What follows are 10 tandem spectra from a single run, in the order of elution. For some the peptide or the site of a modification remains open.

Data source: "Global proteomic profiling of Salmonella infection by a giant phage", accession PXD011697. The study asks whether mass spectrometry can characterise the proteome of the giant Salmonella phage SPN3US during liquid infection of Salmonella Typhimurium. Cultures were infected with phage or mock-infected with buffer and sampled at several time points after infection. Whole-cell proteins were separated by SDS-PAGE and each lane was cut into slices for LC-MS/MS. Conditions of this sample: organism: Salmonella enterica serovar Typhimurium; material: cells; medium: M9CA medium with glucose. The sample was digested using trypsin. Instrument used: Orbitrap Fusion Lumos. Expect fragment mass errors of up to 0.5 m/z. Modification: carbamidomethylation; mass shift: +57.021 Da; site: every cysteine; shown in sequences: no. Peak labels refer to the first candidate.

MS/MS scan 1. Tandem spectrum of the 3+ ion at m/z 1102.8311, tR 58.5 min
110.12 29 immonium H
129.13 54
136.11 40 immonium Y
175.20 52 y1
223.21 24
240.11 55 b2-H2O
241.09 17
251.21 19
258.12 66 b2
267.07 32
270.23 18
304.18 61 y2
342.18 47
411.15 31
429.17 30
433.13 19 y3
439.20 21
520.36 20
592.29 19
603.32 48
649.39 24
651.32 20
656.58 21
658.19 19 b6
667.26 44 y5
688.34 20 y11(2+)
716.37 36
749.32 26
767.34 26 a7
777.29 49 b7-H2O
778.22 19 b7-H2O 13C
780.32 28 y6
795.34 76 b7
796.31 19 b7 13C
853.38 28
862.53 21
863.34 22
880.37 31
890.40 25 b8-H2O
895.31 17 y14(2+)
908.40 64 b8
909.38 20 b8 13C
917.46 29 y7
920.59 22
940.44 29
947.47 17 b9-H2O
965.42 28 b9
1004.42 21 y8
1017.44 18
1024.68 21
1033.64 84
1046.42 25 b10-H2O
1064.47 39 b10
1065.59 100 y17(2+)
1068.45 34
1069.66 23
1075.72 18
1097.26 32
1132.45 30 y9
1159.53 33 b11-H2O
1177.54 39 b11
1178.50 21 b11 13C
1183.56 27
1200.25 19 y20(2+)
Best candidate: EQVGDEHIGVIPEDSYYKDQSHLSM[+15.9949]EER
Probability: 99%

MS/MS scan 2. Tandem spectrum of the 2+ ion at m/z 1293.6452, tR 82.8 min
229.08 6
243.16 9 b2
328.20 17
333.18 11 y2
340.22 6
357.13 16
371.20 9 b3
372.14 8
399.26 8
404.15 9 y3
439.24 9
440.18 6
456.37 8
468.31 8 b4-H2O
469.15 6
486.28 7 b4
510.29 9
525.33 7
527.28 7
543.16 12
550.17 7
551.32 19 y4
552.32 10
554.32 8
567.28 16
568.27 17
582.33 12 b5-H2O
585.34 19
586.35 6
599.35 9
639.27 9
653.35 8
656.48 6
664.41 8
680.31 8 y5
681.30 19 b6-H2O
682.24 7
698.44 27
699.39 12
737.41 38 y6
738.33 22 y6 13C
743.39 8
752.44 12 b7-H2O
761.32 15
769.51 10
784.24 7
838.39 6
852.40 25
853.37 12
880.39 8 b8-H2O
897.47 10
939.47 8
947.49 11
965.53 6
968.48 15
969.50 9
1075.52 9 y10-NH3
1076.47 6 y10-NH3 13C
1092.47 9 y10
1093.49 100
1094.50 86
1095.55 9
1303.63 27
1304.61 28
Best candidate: IEQDNVAQATTIPIPGSNGEFAWK
Probability: 90%

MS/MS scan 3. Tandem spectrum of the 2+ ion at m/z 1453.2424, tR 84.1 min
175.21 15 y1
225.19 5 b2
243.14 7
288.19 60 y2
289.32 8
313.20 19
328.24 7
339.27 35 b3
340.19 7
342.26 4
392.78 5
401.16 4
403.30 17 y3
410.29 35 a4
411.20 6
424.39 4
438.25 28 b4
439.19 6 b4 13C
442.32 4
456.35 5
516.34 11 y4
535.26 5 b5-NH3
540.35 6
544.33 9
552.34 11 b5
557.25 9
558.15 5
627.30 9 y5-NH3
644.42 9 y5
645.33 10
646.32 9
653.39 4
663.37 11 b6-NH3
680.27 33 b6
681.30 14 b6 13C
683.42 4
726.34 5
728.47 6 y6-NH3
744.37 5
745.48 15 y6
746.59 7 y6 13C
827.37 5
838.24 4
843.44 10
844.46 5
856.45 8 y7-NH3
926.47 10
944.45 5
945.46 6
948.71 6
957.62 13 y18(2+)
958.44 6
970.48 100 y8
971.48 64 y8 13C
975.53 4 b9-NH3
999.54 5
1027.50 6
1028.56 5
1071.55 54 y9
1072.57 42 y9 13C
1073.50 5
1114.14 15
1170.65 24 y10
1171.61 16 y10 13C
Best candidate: [-17.0265]-QLNVNQPNTPFGGGQTVVTPQTQIDLR
Probability: 99%

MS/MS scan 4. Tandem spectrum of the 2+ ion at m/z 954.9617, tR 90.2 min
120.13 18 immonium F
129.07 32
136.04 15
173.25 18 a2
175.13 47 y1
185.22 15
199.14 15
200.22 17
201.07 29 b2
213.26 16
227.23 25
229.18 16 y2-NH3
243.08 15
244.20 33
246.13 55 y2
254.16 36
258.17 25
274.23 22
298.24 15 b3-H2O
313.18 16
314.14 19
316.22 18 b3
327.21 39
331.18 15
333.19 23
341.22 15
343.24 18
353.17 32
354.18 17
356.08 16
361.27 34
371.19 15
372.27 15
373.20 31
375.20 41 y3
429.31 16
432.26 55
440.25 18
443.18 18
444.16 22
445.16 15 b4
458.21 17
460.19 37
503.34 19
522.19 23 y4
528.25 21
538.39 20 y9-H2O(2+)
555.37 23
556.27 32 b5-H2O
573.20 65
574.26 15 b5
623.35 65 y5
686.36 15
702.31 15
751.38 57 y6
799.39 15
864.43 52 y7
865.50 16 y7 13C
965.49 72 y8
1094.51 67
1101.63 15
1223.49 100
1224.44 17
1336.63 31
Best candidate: LSDEEIEQTLQTFEAR
Probability: 99%

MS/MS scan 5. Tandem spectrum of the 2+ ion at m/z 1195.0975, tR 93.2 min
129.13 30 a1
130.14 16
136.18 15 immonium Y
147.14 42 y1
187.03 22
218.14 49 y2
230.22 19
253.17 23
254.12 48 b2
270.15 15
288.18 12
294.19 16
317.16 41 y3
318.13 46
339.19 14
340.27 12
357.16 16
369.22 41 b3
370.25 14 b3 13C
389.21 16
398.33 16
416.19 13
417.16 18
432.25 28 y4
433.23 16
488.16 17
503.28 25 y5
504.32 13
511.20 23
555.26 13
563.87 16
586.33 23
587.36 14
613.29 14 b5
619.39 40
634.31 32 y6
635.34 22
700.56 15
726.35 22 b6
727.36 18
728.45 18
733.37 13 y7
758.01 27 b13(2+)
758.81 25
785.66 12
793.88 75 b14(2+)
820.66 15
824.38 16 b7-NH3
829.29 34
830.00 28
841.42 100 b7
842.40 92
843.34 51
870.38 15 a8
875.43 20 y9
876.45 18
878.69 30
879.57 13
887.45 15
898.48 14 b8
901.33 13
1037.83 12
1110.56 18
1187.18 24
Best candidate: RPDLMIDGPLQYDAAVMADVAK
Probability: 99%

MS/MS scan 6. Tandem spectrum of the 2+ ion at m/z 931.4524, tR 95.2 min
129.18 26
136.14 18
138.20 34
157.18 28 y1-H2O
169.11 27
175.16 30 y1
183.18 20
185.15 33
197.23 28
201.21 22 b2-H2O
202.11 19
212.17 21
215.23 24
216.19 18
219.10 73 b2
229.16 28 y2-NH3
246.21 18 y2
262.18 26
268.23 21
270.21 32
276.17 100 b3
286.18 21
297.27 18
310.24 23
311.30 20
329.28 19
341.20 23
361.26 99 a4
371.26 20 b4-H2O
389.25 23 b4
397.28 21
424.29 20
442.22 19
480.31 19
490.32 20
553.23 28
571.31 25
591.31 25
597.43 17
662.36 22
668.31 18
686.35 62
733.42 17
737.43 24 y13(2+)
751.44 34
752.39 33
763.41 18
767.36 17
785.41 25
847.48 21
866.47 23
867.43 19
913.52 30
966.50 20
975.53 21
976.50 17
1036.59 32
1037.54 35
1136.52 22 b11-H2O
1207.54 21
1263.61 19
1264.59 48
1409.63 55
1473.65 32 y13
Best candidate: AM[+15.9949]GIPSSM[+15.9949]FTVIFAMAR
Probability: 80%
Other candidates: AM[+15.9949]GIPSSMFTVIFAM[+15.9949]AR (10%)
Same sequence; the site is what is uncertain.

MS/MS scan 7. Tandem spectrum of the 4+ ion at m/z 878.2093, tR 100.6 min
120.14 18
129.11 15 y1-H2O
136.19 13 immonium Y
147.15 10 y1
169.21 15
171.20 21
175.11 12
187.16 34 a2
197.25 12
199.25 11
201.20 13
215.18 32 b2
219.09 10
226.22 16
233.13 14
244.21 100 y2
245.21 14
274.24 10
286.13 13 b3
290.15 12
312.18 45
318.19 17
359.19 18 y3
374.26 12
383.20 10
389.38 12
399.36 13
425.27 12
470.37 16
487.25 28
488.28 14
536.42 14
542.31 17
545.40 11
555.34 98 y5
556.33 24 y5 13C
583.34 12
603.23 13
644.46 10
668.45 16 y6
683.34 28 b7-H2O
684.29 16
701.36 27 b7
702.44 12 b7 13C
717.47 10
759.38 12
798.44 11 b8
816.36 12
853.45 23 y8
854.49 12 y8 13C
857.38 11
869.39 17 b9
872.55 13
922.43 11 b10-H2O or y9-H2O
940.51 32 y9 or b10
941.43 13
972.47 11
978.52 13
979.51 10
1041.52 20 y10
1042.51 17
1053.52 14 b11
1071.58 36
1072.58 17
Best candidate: TIATENAPAAIGPYVQGVDLGSMVITSGQIPVDPK
Probability: 90%

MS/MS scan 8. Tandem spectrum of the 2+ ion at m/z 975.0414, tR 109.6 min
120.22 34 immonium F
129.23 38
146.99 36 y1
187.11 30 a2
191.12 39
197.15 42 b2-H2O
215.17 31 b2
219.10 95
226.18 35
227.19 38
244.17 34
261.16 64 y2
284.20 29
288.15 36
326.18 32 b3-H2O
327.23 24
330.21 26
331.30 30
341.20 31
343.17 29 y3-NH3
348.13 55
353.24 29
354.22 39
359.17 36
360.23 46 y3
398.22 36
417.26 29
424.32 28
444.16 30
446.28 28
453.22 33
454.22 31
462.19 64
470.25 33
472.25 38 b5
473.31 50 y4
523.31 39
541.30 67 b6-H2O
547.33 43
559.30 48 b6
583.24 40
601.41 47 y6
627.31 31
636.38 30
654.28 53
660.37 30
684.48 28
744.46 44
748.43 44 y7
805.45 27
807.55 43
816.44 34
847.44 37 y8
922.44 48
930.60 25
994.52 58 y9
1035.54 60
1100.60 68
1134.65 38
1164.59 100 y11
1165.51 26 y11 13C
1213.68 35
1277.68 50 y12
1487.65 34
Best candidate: LTEGASILGLFVM[+15.9949]GALVNK
Probability: 99%

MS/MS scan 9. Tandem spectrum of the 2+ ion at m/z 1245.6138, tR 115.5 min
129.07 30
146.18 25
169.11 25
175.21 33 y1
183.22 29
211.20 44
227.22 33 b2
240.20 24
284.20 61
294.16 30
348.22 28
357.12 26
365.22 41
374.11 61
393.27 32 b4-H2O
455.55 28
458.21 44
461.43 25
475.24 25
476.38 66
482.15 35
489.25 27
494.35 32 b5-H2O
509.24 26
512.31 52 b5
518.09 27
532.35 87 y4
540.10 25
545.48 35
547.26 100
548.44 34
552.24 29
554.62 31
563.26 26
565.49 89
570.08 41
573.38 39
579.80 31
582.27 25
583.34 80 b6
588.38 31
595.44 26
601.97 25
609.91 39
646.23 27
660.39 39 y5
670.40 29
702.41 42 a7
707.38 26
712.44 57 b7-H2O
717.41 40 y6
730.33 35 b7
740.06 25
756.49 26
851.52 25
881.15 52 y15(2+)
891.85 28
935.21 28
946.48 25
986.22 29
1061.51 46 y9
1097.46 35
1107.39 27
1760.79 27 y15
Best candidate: EPLATAFPLMNLMNDDGQPLFR
Probability: 90%

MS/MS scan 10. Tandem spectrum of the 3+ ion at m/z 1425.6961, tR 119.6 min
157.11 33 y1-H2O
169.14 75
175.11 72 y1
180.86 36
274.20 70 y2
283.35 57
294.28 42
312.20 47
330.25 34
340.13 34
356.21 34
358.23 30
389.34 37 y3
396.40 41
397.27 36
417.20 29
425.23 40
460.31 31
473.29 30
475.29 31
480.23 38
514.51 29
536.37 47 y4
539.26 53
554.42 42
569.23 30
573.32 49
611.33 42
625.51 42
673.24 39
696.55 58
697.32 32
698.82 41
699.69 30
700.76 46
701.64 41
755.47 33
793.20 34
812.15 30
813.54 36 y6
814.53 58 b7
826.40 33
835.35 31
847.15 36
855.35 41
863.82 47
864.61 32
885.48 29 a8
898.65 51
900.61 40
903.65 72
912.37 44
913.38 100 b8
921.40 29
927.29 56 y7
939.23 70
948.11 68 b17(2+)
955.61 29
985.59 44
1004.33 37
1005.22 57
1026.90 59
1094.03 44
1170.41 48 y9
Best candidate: SFLESHLVLNNDNENPAIPTILEGLNFLNENNYM[+15.9949]DVR
Probability: 90%